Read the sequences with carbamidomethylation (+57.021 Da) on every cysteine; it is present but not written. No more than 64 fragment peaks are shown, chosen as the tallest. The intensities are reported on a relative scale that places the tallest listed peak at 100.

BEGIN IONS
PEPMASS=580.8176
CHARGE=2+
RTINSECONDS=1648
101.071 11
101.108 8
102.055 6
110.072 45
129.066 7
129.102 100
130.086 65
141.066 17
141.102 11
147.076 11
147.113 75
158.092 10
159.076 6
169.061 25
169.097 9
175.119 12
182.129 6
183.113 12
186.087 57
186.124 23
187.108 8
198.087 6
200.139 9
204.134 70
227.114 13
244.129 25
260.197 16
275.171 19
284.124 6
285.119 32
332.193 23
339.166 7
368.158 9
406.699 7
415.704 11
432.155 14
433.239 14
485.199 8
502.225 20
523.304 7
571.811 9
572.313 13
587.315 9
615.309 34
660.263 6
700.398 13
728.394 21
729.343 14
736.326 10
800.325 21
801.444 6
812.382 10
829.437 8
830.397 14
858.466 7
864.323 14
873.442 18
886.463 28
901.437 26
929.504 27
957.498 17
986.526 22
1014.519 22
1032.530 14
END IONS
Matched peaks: Imm-K = 101.108, Imm-E = 102.055, y1-H2O = 129.102, y1-NH3 = 130.086, y1 = 147.113, internal GAG = 186.087, y2-H2O = 186.124, y2-NH3 = 187.108, y2 = 204.134, b2-NH3 = 227.114, y3 = 275.171, y4 = 332.193, y5 = 433.239, b4-NH3 = 485.199, b4 = 502.225, prec-H2O²⁺ = 571.811, prec-H2O²⁺ iso1 = 572.313, a5 = 587.315, b5 = 615.309, a6 = 700.398, b6 = 728.394, a7 = 801.444, b7 = 829.437, a8 = 858.466, b8 = 886.463, a9 = 929.504, b9 = 957.498, a10 = 986.526, b10 = 1014.519
Possible sequences:
1) SREELLTGAGK - almost certain
Modifications: none; Molecular formula: C48H85N15O18; Matched intensity: 61%; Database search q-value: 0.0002; Neutral mass: 1159.621 Da

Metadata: Material from Synechococcus elongatus PCC 7942 = FACHB-805 was analysed. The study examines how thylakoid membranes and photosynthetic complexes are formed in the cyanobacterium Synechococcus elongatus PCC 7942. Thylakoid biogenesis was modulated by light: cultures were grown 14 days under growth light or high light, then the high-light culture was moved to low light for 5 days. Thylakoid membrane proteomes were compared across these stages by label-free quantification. Conditions of this sample: strain: PCC 7942; material: isolated thylakoid membranes; genotype: wild type; medium: BG11; treatment: growth light (40 µmol photons m-2 s-1); time: 14 days. Protein cleavage by trypsin. The data come from Q Exactive.